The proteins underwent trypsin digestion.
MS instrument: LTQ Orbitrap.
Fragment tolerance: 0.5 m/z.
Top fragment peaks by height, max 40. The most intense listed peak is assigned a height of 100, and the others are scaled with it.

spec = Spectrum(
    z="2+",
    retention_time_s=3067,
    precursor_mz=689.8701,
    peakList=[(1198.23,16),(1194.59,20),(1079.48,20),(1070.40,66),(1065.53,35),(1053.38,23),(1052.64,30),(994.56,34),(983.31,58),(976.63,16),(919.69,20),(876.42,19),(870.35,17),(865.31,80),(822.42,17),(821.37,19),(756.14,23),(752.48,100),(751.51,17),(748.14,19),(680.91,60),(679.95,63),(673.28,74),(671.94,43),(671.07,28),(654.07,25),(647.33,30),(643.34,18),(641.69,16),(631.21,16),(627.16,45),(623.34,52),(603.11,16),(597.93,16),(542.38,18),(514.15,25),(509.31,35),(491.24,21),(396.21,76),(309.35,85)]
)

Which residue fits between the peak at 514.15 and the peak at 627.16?
The match is leucine or isoleucine (L/I): gap 113.01, residue mass 113.08.

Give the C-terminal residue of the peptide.
The residue is arginine (R).

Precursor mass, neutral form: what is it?
The calculation (m/z − 1.00728) × 2 returns 1377.726 Da.

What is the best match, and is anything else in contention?
1) IAEAEIENLSGAR[Label:13C(6)] - confident, 99%

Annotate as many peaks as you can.
309.35 is y3 | 396.21 is y4 | 509.31 is y5 | 623.34 is y6 | 752.48 is y7 | 865.31 is y8 | 994.56 is y9 | 1065.53 is y10 | 1194.59 is y11 | 597.93 is y11(2+) | 514.15 is b5 | 627.16 is b6 | 756.14 is b7 | 870.35 is b8 | 983.31 is b9 | 1070.40 is b10 | 491.24 is y5-H2O | 1053.38 is b10-NH3

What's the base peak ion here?
Ion: y7. m/z: 752.48. Corresponds to the last 7 residues (ENLSGAR), charge 1+.

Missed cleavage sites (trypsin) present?
No site was missed.